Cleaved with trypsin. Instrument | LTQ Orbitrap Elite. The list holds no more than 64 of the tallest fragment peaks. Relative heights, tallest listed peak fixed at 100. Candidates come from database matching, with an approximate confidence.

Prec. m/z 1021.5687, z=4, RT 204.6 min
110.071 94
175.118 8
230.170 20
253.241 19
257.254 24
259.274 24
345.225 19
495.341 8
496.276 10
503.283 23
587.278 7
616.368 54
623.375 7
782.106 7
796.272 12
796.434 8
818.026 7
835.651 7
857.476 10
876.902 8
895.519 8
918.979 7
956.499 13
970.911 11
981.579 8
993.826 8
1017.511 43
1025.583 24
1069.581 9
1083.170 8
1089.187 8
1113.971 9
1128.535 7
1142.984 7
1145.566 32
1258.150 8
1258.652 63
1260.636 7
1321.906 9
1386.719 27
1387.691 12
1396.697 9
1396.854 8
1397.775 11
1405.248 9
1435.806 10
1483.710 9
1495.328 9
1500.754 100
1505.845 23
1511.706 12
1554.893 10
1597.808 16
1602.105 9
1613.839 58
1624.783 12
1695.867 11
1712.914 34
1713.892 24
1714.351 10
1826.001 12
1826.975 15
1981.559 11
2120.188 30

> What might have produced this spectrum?
(+229.16)-C(+57.02)IIPNELK(+229.16)QPGLIDAHLVLNQLQC(+57.02)NGVLEGIR
Est. probability: 99%

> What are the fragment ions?
110.071 -> imm. H, 175.118 -> y1+, 230.170 -> cleaved tag, 345.225 -> y3+, 496.276 -> internal PGLID, 503.283 -> b2+, 616.368 -> b3+, 857.476 -> y8+, 956.499 -> b6+, 1017.511 -> y9+, 1025.583 -> b14++, 1069.581 -> b7+, 1128.535 -> y10-NH3+, 1145.566 -> y10+, 1258.652 -> y11+, 1386.719 -> y12+, 1483.710 -> y13-NH3+, 1500.754 -> y13+, 1554.893 -> b9+, 1613.839 -> y14+, 1695.867 -> y15-NH3+, 1712.914 -> y15+, 1826.001 -> y16+

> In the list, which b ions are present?
b2, b3, b6, b7, b9 and b14.

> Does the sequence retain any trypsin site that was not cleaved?
1, after K8.